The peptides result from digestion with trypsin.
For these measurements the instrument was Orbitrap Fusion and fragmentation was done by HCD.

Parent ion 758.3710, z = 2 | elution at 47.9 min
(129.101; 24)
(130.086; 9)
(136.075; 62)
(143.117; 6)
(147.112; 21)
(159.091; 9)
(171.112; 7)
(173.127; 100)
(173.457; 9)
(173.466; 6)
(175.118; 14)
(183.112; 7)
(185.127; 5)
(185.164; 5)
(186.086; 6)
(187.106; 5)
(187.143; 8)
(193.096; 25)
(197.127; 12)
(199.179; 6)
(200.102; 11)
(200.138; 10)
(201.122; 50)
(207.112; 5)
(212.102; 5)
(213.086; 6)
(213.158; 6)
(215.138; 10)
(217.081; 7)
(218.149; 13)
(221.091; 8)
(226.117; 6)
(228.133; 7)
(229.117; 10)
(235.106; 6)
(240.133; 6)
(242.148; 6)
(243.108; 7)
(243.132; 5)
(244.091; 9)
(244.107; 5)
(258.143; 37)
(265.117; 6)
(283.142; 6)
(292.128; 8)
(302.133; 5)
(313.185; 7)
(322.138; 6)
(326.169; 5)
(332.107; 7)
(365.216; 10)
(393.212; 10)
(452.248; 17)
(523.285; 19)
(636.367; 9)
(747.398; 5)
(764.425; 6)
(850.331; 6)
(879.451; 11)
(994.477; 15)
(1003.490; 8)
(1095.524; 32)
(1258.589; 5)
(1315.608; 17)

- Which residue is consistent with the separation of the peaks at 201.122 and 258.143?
  Peak-to-peak difference 57.021; matches glycine (G), residue mass 57.021.

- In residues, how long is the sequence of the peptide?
  14 residues long.

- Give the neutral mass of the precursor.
  With 1.00728 as the proton mass, (m/z − 1.00728) × 2 = 1514.727 Da.

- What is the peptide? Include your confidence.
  {"SLGYTDDQIASFAK": "confident, 99%"}

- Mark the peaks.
  - 147.112: y1
- 218.149: y2
- 365.216: y3
- 452.248: y4
- 523.285: y5
- 636.367: y6
- 764.425: y7
- 879.451: y8
- 994.477: y9
- 1095.524: y10
- 1258.589: y11
- 1315.608: y12
- 201.122: b2
- 258.143: b3
- 129.101: y1-H2O
- 130.086: y1-NH3
- 200.138: y2-H2O
- 747.398: y7-NH3
- 183.112: b2-H2O
- 240.133: b3-H2O
- 173.127: a2
- 143.117: int(LG-CO)
- 171.112: int(LG)
- 185.127: int(IA)
- 193.096: int(GY-CO)
- 207.112: int(SF-CO)
- 217.081: int(TD)
- 221.091: int(GY)
- 235.106: int(SF)
- 242.148: int(QI)
- 244.091: int(DQ)
- 265.117: int(YT)
- 313.185: int(QIA)
- 322.138: int(GYT)
- 332.107: int(TDD)
- 136.075: immonium Y

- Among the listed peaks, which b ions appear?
  b2 and b3.

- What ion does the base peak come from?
  Peak m/z 173.127 -> a2: the first 2 residues (SL), charge 1+, minus CO.

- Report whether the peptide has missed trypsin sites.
  None were missed.